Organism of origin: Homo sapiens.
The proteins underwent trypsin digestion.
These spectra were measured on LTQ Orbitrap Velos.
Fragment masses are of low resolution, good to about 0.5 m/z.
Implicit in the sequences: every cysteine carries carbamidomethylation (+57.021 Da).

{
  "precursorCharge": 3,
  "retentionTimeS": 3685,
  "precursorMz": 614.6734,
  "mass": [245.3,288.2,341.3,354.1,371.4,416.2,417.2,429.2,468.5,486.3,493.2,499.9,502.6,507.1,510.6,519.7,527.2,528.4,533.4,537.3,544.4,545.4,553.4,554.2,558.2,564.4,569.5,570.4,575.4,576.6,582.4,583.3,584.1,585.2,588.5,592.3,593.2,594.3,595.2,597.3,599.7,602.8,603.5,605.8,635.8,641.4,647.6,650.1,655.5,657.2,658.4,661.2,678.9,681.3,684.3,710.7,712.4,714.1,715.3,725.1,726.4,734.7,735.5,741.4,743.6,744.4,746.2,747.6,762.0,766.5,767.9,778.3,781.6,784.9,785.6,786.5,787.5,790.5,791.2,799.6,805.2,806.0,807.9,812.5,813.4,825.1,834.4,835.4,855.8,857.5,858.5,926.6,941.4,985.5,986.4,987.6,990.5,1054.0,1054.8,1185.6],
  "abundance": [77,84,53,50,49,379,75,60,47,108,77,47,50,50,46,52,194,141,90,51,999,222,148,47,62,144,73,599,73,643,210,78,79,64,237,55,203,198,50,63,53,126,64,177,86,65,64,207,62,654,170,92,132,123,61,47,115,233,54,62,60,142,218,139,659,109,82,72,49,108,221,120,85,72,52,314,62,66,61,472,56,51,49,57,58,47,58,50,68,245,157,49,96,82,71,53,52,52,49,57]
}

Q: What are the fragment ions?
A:
y2 +LR: 288.2
y3 +Q: 416.2
y4 +Q: 544.4
y5 +I: 657.2
y6 +E: 786.5
y7 +A: 857.5
y11++: 678.9
y12++ +I: 735.5
y13++ +K: 799.6
y13+++: 533.4
y14+++ +E: 576.6
b4: 486.3
b6 +KE: 743.6
b8 +LE: 985.5
b10 +AE: 1185.6
b10++: 593.2
b11++ +I: 650.1
b12++ +Q: 714.1
b13++ +Q: 778.3
b14++ +L: 834.4
y4-NH3: 527.2
y10-H2O++: 605.8
b5-NH3: 597.3
y3 iso1: 417.2
y4 iso1: 545.4
y5 iso1: 658.4
b6 iso1: 744.4
y6 iso1: 787.5
y7 iso1: 858.5

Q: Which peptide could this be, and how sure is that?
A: DEKIKELEAEIQQLR
Confidence in the match: 0.99